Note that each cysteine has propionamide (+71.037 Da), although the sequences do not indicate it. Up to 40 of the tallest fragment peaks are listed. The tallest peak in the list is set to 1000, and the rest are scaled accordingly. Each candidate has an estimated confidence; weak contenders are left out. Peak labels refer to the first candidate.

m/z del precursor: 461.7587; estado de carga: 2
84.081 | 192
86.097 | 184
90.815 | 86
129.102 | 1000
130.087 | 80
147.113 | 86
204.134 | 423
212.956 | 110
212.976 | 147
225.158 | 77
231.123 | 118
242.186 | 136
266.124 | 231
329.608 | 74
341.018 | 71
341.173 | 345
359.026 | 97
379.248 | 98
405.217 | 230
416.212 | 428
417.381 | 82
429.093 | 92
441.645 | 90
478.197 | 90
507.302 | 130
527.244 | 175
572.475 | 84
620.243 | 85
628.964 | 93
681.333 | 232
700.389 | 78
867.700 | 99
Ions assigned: imm K-NH3 84.081, imm L/I 86.097, y1-H2O 129.102, y1-NH3 130.087, y1 147.113, y2 204.134, b2-NH3 225.158, b2 242.186, int. HQ 266.124, y6++ 341.173, b3 379.248, y7++ 405.217, y4 416.212, b4 507.302, y5-NH3 527.244, y6 681.333
Peptide call: LKHQPDGK
Conf.: 99%
Close rivals: -
Modified residues: none
Formula: C40H67N13O12
Share of listed intensity explained: 73%
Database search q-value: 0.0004
Measured neutral mass: 921.503 Da
Stretches of unproven order: P5-D6

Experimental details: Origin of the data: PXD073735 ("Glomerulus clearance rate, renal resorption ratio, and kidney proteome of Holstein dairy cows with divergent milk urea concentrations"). Organism of origin: Bos taurus. Experimental condition: strain: German Holstein; material: kidney cortex and medulla; medium: total mixed ration, 15% crude protein. Enzymatic digestion was performed using trypsin. Data were collected on Q Exactive HF.